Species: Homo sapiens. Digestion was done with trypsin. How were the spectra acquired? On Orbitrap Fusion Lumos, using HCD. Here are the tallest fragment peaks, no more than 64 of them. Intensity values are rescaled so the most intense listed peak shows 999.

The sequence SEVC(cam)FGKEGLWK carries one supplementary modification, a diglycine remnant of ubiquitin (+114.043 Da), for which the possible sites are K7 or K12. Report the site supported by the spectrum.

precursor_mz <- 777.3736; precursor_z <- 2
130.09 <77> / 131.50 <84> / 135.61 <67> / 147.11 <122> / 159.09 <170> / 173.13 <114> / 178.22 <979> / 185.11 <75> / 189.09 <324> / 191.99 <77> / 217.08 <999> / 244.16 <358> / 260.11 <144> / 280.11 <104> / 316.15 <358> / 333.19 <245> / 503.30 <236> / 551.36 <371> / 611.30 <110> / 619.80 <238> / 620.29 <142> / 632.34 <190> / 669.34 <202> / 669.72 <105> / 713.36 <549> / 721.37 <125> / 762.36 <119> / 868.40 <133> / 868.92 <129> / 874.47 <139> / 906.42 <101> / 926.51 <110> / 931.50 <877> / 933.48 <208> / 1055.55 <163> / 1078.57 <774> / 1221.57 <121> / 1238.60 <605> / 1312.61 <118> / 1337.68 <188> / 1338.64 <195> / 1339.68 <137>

Modification at K7 explains y2 at 333.19, y4 at 503.30 and y5 at 632.34; modification at K12 does not. K7 is the site: SEVC(cam)FGK(gg)EGLWK.

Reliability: 99%
Labelled peaks:
130.09: y1-NH3
147.11: y1
159.09: immonium W
189.09: a2
217.08: b2
260.11: VC(cam) internal
316.15: b3
333.19: y2
503.30: y4
611.30: y9-NH3²⁺
619.80: y9²⁺
632.34: y5
669.34: y10²⁺
874.47: y6
931.50: y7
1078.57: y8
1221.57: b10
1238.60: y9
1337.68: y10